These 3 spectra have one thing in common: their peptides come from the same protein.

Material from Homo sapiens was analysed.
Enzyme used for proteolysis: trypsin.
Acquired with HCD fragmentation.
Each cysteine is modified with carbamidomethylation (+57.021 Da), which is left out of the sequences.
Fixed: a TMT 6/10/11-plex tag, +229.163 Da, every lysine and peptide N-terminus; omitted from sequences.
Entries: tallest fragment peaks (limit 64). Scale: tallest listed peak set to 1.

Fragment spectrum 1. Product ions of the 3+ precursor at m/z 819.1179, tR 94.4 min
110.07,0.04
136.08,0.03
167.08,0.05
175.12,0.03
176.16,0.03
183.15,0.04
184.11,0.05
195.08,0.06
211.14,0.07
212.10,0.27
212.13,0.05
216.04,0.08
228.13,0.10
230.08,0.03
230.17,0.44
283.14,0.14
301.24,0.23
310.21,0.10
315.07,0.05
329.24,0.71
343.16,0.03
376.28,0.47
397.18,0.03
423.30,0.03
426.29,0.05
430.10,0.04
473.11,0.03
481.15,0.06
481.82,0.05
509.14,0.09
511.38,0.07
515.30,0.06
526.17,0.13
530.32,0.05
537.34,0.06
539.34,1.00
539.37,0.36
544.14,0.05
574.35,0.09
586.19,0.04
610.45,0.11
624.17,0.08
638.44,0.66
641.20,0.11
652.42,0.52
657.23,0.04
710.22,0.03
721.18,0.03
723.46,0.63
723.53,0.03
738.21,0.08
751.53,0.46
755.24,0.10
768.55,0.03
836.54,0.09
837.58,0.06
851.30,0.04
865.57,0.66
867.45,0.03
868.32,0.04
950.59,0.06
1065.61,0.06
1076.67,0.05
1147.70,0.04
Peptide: VPIVINPNAY[Phospho]DNLAIYK
Match probability: 99%
Fragment assignments: 136.08 Imm-Y | 183.15 PI-CO internal | 184.11 NP-CO internal | 211.14 PI internal | 212.10 NP internal | 216.04 Imm-Y(ph) | 228.13 IN internal | 230.08 DN internal | 230.17 cleaved tag | 283.14 PNA internal | 301.24 a1 | 310.21 PIV internal | 315.07 AY[Phospho] internal | 329.24 b1 | 343.16 DNL internal | 376.28 y1 | 397.18 NPNA internal | 423.30 PIVI internal | 426.29 b2 | 430.10 AY[Phospho]D internal | 473.11 Y[Phospho]DN internal | 511.38 a3 | 526.17 PNAY[Phospho] internal | 537.34 PIVIN internal | 539.34 y2 | 539.37 b3 | 544.14 NAY[Phospho]D internal | 586.19 Y[Phospho]DNL internal | 610.45 a4 | 638.44 b4 | 641.20 PNAY[Phospho]D internal | 652.42 y3 | 723.46 y4 | 723.53 a5 | 751.53 b5 | 755.24 PNAY[Phospho]DN internal | 836.54 y5 | 865.57 b6 | 950.59 y6 | 1065.61 y7 | 1076.67 b8 | 1147.70 b9

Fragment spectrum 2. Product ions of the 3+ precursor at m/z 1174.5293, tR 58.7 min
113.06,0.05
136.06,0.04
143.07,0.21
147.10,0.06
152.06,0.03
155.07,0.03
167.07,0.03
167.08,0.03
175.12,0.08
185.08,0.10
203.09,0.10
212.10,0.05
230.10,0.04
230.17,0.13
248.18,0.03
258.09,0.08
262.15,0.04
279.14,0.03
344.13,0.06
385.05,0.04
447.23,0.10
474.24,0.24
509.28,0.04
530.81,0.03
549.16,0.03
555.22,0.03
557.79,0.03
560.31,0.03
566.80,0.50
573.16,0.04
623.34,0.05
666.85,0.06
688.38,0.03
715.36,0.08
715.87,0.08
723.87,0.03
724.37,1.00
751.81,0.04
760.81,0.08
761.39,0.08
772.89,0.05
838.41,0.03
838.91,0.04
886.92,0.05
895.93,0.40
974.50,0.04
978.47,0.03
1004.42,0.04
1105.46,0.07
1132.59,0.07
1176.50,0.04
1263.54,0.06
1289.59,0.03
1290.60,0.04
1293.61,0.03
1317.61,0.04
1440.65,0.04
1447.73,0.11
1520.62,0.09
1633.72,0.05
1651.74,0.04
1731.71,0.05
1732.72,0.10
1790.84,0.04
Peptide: EDGKEDISDPMDPNPCSATY[Phospho]SNLGQSR
Match probability: 99%
Fragment assignments: 175.12 y1 | 212.10 PN internal | 230.10 PC-CO internal | 230.17 cleaved tag | 258.09 PC internal | 262.15 y2 | 344.13 DPM internal | 447.23 y4 | 474.24 b2 | 509.28 b5 2+ | 555.22 PMDPN internal | 557.79 b6-H2O 2+ | 560.31 y5 | 566.80 b6 2+ | 623.34 b7 2+ | 666.85 b8 2+ | 715.36 b9-H2O 2+ | 715.87 b9-H2O 2+ iso1 | 724.37 b9 2+ | 751.81 y13-H2O 2+ | 760.81 y13 2+ | 761.39 y7 | 772.89 b10 2+ | 838.41 b11 2+ | 838.91 b11 2+ iso1 | 886.92 b12-H2O 2+ | 895.93 b12 2+ | 1004.42 y8 | 1105.46 y9 | 1132.59 b6 | 1176.50 y10 | 1263.54 y11 | 1447.73 b9 | 1520.62 y13 | 1731.71 y15 | 1732.72 y15 iso1 | 1790.84 b12

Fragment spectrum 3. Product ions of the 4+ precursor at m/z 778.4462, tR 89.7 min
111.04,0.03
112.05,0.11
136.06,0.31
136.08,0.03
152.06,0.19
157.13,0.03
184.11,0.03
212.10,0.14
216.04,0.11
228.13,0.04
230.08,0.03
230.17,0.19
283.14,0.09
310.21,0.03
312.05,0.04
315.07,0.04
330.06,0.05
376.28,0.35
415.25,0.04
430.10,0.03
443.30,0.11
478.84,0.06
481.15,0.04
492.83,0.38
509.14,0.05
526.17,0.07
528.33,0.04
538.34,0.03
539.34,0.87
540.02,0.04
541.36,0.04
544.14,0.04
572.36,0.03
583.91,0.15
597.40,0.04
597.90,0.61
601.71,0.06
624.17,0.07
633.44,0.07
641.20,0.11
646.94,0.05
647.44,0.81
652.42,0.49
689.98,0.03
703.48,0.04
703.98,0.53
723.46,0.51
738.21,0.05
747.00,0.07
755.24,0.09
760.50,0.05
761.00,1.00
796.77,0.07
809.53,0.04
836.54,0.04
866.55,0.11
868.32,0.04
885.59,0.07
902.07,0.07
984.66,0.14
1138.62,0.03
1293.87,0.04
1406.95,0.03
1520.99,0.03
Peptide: NAIKVPIVINPNAY[Phospho]DNLAIYK
Match probability: 99%
Fragment assignments: 136.08 Imm-Y | 184.11 NP-CO internal | 212.10 NP internal | 216.04 Imm-Y(ph) | 228.13 IN internal | 230.08 DN internal | 230.17 cleaved tag | 283.14 PNA internal | 310.21 VPI internal | 315.07 AY[Phospho] internal | 376.28 y1 | 415.25 b2 | 430.10 AY[Phospho]D internal | 443.30 b4 2+ | 492.83 b5 2+ | 526.17 PNAY[Phospho] internal | 528.33 b3 | 539.34 y2 | 541.36 b6 2+ | 544.14 NAY[Phospho]D internal | 597.90 b7 2+ | 641.20 PNAY[Phospho]D internal | 647.44 b8 2+ | 652.42 y3 | 703.98 b9 2+ | 723.46 y4 | 755.24 PNAY[Phospho]DN internal | 761.00 b10 2+ | 809.53 b11 2+ | 836.54 y5 | 866.55 b12 2+ | 885.59 b4 | 902.07 b13 2+ | 984.66 b5 | 1293.87 b8 | 1406.95 b9 | 1520.99 b10

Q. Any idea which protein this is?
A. Inactive tyrosine-protein kinase PEAK1 (PEAK1, Q9H792).